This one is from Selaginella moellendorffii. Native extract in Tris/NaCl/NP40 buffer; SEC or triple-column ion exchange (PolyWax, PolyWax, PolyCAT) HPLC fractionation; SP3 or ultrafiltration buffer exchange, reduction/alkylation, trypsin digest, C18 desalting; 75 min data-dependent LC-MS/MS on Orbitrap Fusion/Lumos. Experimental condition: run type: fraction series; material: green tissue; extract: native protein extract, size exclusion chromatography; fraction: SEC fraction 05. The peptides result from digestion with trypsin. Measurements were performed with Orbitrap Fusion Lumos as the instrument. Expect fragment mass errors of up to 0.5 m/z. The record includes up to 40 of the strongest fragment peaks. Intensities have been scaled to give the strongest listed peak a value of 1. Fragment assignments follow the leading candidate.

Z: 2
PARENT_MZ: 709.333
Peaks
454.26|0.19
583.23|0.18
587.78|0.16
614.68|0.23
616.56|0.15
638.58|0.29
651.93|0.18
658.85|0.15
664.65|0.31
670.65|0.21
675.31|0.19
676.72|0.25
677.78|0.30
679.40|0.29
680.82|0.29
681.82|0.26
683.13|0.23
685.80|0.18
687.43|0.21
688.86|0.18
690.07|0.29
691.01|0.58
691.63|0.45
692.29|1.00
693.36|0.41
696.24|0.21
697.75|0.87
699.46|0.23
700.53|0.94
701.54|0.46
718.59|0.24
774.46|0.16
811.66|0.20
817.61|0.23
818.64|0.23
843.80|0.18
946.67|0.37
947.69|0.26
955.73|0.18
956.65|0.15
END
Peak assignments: 946.67 is y8, 947.69 is y8 M+1, 718.59 is y6, 817.61 is y7, 454.26 is b5-18
Interpretation: EDGAVEVQQGETR
Conf.: probable, 90%
Modifications: none
Matched intensity: 11%
Backbone bonds with an ion: 3 of 12
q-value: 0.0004
Protein: Protein ECERIFERUM 7 (SELMODRAFT_77552, D8QRS7)
Species: Selaginella moellendorffii
Observed mass: 1416.651 Da
Order not fixed by the main ion series: E1-V5, Q8-R13